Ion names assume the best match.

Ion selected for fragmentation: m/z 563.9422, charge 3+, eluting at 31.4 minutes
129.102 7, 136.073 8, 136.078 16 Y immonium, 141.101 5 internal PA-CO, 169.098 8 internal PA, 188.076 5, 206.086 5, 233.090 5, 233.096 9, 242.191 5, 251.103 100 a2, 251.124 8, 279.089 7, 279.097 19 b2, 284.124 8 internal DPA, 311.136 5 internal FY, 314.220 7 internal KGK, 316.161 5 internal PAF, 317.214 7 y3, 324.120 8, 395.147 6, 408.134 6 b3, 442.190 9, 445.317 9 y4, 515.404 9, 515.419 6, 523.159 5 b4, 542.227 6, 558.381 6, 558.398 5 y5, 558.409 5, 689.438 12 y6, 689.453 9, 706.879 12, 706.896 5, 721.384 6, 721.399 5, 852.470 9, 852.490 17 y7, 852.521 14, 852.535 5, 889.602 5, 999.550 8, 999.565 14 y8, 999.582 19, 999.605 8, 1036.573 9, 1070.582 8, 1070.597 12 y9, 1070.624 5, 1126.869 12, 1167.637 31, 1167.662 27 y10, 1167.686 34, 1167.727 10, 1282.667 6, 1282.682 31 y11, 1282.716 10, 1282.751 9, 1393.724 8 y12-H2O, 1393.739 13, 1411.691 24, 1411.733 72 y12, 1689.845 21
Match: DYEDPAFYMLKGKL (confidence 0.99)
PTMs: none
Chemical formula: C79H116N16O23S
Precursor mass error: -4.3 ppm
Intensity explained: 49%
Bonds covered: 10 of 13
Species: Homo sapiens
Precursor neutral mass: 1688.805 Da
Residues the ladder does not order: D1-Y2, G12-L14

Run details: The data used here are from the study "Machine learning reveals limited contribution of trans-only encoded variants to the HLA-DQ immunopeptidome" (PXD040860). Organism of origin: Homo sapiens. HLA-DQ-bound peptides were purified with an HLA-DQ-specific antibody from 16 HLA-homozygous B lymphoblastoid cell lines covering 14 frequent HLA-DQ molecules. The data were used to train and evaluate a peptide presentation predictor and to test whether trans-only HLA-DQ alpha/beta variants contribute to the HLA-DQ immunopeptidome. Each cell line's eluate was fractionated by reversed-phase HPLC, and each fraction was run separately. Experimental condition: run type: fraction series; strain: IHW09072; material: HLA-homozygous B lymphoblastoid cells; medium: RPMI with 15% fetal bovine serum and sodium pyruvate; extract: HLA-DQ-bound peptides (SPVL3 antibody affinity eluate); fraction: RP-HPLC fraction 24. Enzyme: none (no digestion step). The measurements were made on TripleTOF 5600.